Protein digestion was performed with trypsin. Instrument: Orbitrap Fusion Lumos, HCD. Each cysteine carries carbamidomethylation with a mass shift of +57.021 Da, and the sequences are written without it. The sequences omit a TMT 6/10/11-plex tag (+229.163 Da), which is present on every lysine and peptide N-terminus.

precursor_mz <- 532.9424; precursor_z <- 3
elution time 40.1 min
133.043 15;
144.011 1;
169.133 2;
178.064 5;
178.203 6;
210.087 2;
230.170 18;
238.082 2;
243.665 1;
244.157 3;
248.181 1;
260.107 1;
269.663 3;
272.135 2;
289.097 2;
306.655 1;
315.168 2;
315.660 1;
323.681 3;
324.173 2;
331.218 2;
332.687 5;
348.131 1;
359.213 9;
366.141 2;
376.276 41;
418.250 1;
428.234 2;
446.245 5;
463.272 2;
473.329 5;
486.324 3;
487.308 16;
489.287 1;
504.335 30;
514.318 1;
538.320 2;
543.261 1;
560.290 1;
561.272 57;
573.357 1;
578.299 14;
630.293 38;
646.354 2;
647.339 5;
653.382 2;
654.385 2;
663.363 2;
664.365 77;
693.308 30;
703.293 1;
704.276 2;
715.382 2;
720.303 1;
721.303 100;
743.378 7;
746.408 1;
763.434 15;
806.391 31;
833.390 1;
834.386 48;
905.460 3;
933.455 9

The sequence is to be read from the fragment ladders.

Converting the precursor at m/z 532.9424 (3+) to neutral mass gives 1595.805 Da.

From a start of water plus a proton (19.018), the y ions read from the C-terminal end:
y1 376.276: +357.258 = K(+229.16)
y2 504.335: +128.059 = Q
y3 664.365: +160.030 = C(+57.02)
y4 763.434: +99.069 = V
Remainder from the last y ion to MH+: 833.38 = unidentified residues

b series from the N-terminal end, starting value H+ (1.007):
b1 359.213: +358.206 = E with the terminal +229.16
b2 446.245: +87.032 = S
b3 561.272: +115.027 = D
b4 721.303: +160.031 = C(+57.02)
b5 834.386: +113.083 = L/I
b6 933.455: +99.069 = V
Remainder from the last b ion to MH+ minus water: 645.35 = unidentified residues

The match is the peptide ESDCLVCQK. Its calculated mass is 1595.805 Da. Note that the steps do not separate L from I.

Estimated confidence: 99%
Assigned peaks: 133.043 is imm C(cam); 230.170 is whole tag; 244.157 is y2-NH3^2+; 260.107 is internal VC; 289.097 is internal CQ; 324.173 is y3-NH3^2+; 331.218 is a1; 332.687 is y3^2+; 359.213 is b1; 376.276 is y1; 418.250 is a2; 428.234 is b2-H2O; 446.245 is b2; 486.324 is y2-H2O; 487.308 is y2-NH3; 504.335 is y2; 543.261 is b3-H2O; 561.272 is b3; 646.354 is y3-H2O; 647.339 is y3-NH3; 664.365 is y3; 693.308 is a4; 703.293 is b4-H2O; 721.303 is b4; 746.408 is y4-NH3; 763.434 is y4; 806.391 is a5; 834.386 is b5; 905.460 is a6; 933.455 is b6